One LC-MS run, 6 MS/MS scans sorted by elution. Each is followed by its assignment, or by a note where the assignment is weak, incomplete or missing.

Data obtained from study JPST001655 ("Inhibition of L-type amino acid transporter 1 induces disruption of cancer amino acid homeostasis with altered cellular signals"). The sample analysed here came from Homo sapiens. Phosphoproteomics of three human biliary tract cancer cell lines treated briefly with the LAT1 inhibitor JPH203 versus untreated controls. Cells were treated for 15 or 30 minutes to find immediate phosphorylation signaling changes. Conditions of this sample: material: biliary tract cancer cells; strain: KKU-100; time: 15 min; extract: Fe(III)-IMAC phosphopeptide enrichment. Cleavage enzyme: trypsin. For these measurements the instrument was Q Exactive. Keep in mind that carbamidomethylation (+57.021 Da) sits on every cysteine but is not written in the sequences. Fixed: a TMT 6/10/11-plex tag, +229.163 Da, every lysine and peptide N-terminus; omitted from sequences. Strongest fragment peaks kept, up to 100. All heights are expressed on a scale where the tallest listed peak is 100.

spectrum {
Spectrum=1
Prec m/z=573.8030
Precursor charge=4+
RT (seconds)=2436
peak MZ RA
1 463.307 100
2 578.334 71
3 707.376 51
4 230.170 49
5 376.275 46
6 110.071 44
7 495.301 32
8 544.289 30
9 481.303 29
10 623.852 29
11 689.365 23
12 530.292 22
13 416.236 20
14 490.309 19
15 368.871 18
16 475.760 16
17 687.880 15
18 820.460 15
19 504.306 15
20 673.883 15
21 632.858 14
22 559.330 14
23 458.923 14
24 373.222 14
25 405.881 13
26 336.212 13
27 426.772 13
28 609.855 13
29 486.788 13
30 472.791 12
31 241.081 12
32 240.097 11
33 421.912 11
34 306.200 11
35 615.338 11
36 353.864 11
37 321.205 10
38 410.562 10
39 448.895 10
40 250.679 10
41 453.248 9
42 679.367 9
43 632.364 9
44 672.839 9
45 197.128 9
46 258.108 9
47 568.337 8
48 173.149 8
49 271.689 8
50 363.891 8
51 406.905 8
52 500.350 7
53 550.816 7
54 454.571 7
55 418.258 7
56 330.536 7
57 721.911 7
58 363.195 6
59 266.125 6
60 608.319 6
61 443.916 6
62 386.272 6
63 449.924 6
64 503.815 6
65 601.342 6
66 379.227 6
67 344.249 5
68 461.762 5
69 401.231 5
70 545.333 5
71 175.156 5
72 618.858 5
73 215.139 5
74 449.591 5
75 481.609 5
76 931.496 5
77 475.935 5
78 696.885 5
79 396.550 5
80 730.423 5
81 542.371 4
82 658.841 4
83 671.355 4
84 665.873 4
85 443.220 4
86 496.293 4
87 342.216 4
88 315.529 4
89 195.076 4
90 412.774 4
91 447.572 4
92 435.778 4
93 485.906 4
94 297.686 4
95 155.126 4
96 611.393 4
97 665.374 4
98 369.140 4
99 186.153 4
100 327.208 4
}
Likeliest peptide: RRS(ph)LQHQEQLEDSK (0.99)
Mods: phosphorylation on S3
Protein match: Protein PIMREG (PIMREG, Q9BSJ6)
Observed mass: 2291.183 Da
Matched peaks: 463.307 y2 | 578.334 y3 | 707.376 y4 | 230.170 whole tag | 376.275 y1 | 110.071 H immonium | 495.301 b6-H3PO4²⁺ | 544.289 b6²⁺ | 623.852 b8-H3PO4²⁺ | 689.365 y4-H2O | 475.760 b5²⁺ | 687.880 b9-H3PO4²⁺ | 820.460 y5 | 559.330 b7-H3PO4²⁺ | 405.881 b7³⁺ | 426.772 b5-H3PO4²⁺ | 240.097 QE-H2O internal | 306.200 b3-H3PO4²⁺ | 448.895 b8³⁺ | 672.839 b8²⁺ | 258.108 QE internal | 271.689 b2²⁺ | 363.195 b6³⁺ | 266.125 QH internal | 608.319 b7²⁺ | 386.272 b1 | 931.496 y6-NH3 | 542.371 b2 | 611.393 b3-H3PO4

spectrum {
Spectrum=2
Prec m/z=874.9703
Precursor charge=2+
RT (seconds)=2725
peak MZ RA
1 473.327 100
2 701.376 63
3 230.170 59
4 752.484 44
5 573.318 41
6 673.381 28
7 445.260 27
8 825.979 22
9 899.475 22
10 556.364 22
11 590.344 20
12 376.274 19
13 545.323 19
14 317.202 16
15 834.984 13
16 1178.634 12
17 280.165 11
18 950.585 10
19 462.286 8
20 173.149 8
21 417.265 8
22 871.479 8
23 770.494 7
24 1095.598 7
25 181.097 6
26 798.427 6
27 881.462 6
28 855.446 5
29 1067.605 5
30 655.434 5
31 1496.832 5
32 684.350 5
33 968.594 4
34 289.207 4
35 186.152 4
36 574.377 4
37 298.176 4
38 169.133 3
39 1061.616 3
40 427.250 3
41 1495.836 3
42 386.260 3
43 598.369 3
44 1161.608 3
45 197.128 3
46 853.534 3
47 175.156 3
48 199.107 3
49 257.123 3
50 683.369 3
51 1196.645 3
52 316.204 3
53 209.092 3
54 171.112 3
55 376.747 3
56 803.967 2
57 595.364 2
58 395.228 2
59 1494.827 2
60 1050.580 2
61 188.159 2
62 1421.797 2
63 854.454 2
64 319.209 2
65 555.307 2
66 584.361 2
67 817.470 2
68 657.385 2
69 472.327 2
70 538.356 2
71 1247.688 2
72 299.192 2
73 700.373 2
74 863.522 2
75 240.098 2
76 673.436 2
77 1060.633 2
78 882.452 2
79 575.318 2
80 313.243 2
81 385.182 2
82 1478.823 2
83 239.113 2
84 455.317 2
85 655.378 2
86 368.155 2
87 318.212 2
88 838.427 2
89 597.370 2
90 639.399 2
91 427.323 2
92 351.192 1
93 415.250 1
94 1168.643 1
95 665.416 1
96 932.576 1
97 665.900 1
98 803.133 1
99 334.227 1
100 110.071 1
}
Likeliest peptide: SQQQPTPVT(ph)PK (0.99)
Mods: phosphorylation on T9
Protein match: Histone acetyltransferase KAT7 (KAT7, O95251)
Observed mass: 1747.926 Da
Matched peaks: 473.327 y2 | 701.376 b4 | 230.170 whole tag | 752.484 y5-H3PO4 | 573.318 b3 | 673.381 a4 | 445.260 b2 | 825.979 prec-H3PO4²⁺ | 899.475 b6 | 556.364 y3-H3PO4 | 376.274 y1 | 545.323 a3 | 317.202 b1 | 1178.634 b9-H3PO4 | 280.165 TPV-H2O internal | 950.585 y7-H3PO4 | 417.265 a2 | 871.479 a6 | 1095.598 b8 | 181.097 PT-H2O internal | 798.427 b5 | 881.462 b6-H2O | 1067.605 a8 | 655.434 y4-H3PO4 | 684.350 b4-NH3 | 289.207 a1 | 298.176 TPV internal | 169.133 PV-CO internal | 427.250 b2-H2O | 197.128 PV internal | 853.534 y6-H3PO4 | 199.107 PT internal | 257.123 QQ internal | 683.369 b4-H2O | 171.112 PT-CO internal | 376.747 y5-H3PO4²⁺ | 395.228 PTPV internal | 555.307 b3-H2O | 882.452 b6-NH3 | 385.182 QQQ internal | 455.317 y2-H2O

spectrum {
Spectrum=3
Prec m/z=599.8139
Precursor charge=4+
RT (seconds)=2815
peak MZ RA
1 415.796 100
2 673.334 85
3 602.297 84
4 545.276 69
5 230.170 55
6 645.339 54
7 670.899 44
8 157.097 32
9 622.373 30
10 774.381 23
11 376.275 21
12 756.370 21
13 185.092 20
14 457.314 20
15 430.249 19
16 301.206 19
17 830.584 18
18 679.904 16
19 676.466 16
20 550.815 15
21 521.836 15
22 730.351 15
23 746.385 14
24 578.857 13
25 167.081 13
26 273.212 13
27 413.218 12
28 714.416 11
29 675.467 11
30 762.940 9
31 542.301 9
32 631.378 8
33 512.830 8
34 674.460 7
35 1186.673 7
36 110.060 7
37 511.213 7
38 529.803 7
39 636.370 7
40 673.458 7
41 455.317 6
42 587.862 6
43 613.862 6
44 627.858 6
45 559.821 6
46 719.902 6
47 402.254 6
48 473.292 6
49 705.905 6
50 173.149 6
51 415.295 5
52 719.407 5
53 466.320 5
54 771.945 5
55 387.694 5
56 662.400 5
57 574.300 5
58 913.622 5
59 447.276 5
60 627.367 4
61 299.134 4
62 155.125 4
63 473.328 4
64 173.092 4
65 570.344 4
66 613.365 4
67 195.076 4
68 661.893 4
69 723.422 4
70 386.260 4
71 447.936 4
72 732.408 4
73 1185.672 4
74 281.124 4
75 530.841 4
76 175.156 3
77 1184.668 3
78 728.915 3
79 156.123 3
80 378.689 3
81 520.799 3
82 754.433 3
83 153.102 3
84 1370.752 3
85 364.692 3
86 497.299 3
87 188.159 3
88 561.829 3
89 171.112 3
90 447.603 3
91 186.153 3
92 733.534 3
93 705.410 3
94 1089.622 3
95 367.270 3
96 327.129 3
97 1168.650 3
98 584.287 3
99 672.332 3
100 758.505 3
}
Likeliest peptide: AEDGATPSPSNET(ph)PKK (0.85) or AEDGATPS(ph)PSNETPKK (0.10)
Mods: phosphorylation on T13
Protein match: Myristoylated alanine-rich C-kinase substrate (MARCKS, P29966)
Observed mass: 2395.226 Da
Matched peaks for the first candidate: 415.796 y3²⁺ | 673.334 b5 | 602.297 b4 | 545.276 b3 | 230.170 whole tag | 645.339 a5 | 670.899 y8-H3PO4²⁺ | 157.097 PS-CO internal | 622.373 y7-H3PO4²⁺ | 774.381 b6 | 376.275 y1 | 756.370 b6-H2O | 185.092 PS internal | 457.314 y4-H3PO4²⁺ | 430.249 b2 | 301.206 b1 | 830.584 y3 | 521.836 y5-H3PO4²⁺ | 746.385 a6 | 578.857 y6-H3PO4²⁺ | 167.081 PS-H2O internal | 273.212 a1 | 714.416 y9-H3PO4²⁺ | 762.940 y10-H3PO4²⁺ | 455.317 PK internal | 402.254 a2 | 574.300 a4 | 913.622 y4-H3PO4 | 299.134 PSN internal | 173.092 AT internal | 281.124 PSN-H2O internal | 497.299 y4-H2O²⁺ | 733.534 y2 | 367.270 y2²⁺ | 584.287 b4-H2O

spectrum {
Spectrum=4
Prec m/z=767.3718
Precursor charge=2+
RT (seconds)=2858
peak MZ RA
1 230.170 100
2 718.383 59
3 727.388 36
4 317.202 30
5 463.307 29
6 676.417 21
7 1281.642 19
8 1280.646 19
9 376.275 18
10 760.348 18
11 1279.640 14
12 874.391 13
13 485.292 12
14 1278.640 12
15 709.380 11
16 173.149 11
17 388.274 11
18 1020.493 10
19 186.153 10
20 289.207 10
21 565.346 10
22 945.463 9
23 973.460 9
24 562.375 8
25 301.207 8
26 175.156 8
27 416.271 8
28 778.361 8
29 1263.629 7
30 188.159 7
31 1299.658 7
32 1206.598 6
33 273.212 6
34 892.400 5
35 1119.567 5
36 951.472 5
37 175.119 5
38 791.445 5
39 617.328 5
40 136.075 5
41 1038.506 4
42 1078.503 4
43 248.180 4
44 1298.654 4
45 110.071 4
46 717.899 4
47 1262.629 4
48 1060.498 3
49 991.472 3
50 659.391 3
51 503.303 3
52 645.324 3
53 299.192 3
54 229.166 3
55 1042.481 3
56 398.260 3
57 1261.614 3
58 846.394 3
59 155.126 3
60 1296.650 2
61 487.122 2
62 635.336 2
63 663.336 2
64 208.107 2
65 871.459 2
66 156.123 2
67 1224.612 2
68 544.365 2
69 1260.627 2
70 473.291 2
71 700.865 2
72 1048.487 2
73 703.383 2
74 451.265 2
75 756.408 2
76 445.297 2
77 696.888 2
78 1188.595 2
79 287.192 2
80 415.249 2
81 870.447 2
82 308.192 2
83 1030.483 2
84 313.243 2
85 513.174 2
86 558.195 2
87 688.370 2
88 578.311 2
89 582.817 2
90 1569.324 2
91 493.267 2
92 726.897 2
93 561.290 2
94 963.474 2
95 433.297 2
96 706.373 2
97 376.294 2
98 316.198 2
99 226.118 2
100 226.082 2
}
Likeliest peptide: SVS(ph)CDNVSK (0.99)
Mods: phosphorylation on S3
Protein match: Integrator complex subunit 12 (INTS12, Q96CB8)
Observed mass: 1532.729 Da
Matched peaks: 230.170 whole tag | 718.383 prec-H3PO4²⁺ | 317.202 b1 | 463.307 y2 | 676.417 y4 | 376.275 y1 | 760.348 b5-H3PO4 | 874.391 b6-H3PO4 | 485.292 b3-H3PO4 | 388.274 a2 | 1020.493 y7-H3PO4 | 289.207 a1 | 973.460 b7-H3PO4 | 562.375 y3 | 416.271 b2 | 1119.567 y8-H3PO4 | 951.472 y6 | 791.445 y5 | 1060.498 b8-H3PO4 | 659.391 y4-NH3 | 645.324 b4-H3PO4 | 398.260 b2-H2O | 544.365 y3-H2O | 445.297 y2-H2O

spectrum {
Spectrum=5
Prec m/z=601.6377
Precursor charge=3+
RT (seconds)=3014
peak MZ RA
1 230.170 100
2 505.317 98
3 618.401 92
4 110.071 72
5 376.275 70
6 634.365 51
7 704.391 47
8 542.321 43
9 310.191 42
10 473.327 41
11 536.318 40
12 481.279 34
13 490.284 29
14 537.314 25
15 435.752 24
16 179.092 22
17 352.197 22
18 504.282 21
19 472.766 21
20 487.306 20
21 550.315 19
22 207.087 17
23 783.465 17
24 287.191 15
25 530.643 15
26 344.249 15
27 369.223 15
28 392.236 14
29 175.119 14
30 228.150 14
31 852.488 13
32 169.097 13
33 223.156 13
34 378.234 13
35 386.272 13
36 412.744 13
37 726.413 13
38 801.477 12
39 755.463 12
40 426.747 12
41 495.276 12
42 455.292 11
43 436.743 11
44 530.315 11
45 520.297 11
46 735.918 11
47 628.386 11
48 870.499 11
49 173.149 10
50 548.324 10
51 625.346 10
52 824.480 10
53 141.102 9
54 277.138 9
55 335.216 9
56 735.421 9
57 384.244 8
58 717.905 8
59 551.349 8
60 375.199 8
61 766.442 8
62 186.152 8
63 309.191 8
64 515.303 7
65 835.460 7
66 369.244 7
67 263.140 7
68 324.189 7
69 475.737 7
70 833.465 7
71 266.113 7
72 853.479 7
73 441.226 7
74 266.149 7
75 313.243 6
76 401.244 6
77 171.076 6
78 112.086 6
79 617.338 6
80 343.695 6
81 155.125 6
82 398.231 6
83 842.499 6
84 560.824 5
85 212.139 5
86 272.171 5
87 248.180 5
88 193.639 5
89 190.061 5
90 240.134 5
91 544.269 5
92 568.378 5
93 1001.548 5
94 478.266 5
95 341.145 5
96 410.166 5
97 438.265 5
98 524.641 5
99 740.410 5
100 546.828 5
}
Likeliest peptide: RS(ph)LTNS(ph)HLEK (0.98)
Mods: phosphorylation on S2 and phosphorylation on S6
Protein match: Sodium-coupled neutral amino acid symporter 1 (SLC38A1, Q9H2H9)
Observed mass: 1801.891 Da
Matched peaks: 230.170 whole tag | 505.317 y2 | 618.401 y3 | 110.071 H immonium | 376.275 y1 | 487.306 y2-H2O | 783.465 b5-H3PO4 | 392.236 b5-H3PO4²⁺ | 228.150 b2-H3PO4²⁺ | 378.234 y4²⁺ | 386.272 b1 | 412.744 y5-H3PO4²⁺ | 755.463 y4 | 455.292 b2-H3PO4 | 520.297 y7-H3PO4²⁺ | 824.480 y5-H3PO4 | 277.138 b2²⁺ | 335.216 b4-H3PO4²⁺ | 375.199 b4-H2O²⁺ | 475.737 b6-H3PO4²⁺ | 441.226 b5²⁺ | 112.086 R-NH3 immonium | 193.639 b1²⁺ | 544.269 b7-H3PO4²⁺ | 568.378 b3-H3PO4

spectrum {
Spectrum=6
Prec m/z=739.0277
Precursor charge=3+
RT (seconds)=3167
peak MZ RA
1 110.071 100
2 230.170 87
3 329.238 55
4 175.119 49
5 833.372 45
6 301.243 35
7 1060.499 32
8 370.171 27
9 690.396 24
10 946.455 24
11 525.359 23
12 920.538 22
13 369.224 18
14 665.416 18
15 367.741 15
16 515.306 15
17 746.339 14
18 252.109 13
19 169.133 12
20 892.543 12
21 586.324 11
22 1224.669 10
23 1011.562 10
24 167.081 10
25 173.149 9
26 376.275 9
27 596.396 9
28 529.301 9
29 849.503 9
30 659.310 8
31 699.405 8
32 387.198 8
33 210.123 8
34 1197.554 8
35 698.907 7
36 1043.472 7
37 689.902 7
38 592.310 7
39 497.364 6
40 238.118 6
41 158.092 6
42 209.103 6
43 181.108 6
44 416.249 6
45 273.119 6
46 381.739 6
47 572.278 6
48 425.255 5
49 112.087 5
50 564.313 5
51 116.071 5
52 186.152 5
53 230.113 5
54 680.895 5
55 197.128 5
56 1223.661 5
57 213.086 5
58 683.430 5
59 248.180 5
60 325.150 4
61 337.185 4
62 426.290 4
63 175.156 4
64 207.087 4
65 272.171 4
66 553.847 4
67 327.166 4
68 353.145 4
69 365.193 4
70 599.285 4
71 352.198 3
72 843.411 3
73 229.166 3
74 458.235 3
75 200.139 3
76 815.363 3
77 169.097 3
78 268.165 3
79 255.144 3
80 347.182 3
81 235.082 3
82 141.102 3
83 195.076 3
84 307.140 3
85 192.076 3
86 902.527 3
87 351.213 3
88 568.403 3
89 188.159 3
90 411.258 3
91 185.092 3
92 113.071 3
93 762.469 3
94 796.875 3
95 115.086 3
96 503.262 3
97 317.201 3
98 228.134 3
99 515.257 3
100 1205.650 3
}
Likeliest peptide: VPVAS(ph)PSAHNISSSGGAPDR (0.70) or VPVASPS(ph)AHNISSSGGAPDR (0.30)
Protein match: Serine/threonine-protein kinase MARK2 (MARK2, Q7KZI7)
Observed mass: 2214.061 Da
Matched peaks for the first candidate: 110.071 H immonium | 230.170 whole tag | 329.238 b1 | 175.119 y1 | 833.372 y9 | 301.243 a1 | 1060.499 y11 | 370.171 y3-NH3 | 946.455 y10 | 525.359 b3 | 920.538 b8-H3PO4 | 665.416 b5-H3PO4 | 746.339 y8 | 252.109 HN internal | 169.133 PV-CO internal | 586.324 b10-H3PO4²⁺ | 167.081 PS-H2O internal | 596.396 b4 | 529.301 b9-H3PO4²⁺ | 849.503 b7-H3PO4 | 659.310 y7 | 387.198 y3 | 1197.554 y12 | 1043.472 y11-NH3 | 497.364 a3 | 158.092 y1-NH3 | 209.103 AH internal | 181.108 AH-CO internal | 273.119 y2-NH3 | 572.278 y6 | 112.087 R-NH3 immonium | 197.128 PV internal | 213.086 PD internal | 426.290 b2 | 365.193 HNI internal | 599.285 y12²⁺ | 458.235 y4 | 200.139 NI-CO internal | 815.363 y9-H2O | 169.097 AP internal | 268.165 PVA internal | 141.102 AP-CO internal | 568.403 a4 | 185.092 PS internal | 762.469 b6-H3PO4 | 796.875 y17-H3PO4²⁺ | 228.134 NI internal | 515.257 y5